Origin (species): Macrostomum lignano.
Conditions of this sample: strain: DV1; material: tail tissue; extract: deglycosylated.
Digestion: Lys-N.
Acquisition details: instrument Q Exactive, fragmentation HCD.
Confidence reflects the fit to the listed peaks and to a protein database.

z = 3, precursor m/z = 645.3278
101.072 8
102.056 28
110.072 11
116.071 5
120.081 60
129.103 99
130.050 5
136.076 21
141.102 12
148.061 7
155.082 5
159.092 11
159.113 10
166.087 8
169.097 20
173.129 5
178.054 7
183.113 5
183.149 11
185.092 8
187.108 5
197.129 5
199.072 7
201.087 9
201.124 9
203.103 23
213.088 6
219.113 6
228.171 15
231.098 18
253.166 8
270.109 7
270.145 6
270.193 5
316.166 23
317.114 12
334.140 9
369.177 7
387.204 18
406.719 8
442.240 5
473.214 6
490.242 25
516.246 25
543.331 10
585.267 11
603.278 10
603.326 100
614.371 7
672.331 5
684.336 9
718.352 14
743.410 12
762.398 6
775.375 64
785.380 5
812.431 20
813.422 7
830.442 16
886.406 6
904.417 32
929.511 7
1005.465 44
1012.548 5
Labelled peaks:
* 148.061 = y1 +E
* 334.140 = y2 +W
* 490.242 = y3 +R
* 603.326 = y4 +I
* 718.352 = y5 +D
* 775.375 = y6 +G
* 904.417 = y7 +E
* 1005.465 = y8 +T
* 228.171 = b2 +KV
* 543.331 = b5 +PAF
* 614.371 = b6 +A
* 743.410 = b7 +E
* 830.442 = b8 +S
* 929.511 = b9 +V
* 130.050 = y1-18
* 473.214 = y3-17
* 886.406 = y7-18
* 812.431 = b8-18
* 813.422 = b8-17
* 406.719 = b8-18^2
* 1012.548 = b10-18
* 141.102 = internal-PA-28
* 159.113 = internal-SV-28
* 169.097 = internal-PA
* 173.129 = internal-VT-28
* 183.113 = internal-VT-18
* 187.108 = internal-SV
* 197.129 = internal-VP
* 201.087 = internal-AE
* 201.124 = internal-VT
* 203.103 = internal-TE-28
* 213.088 = internal-TE-18
* 219.113 = internal-AF
* 231.098 = internal-TE
* 270.193 = internal-IR
* 316.166 = internal-PAF
* 387.204 = internal-PAFA
* 442.240 = internal-GDIR
* 516.246 = internal-PAFAE
* 603.278 = internal-PAFAES
* 102.056 = imm E
* 120.081 = imm F
* 159.092 = imm W
Best hit: KVPAFAESVTEGDIRWE - 99%
Error: +1.8 ppm; Intensity explained: 73%; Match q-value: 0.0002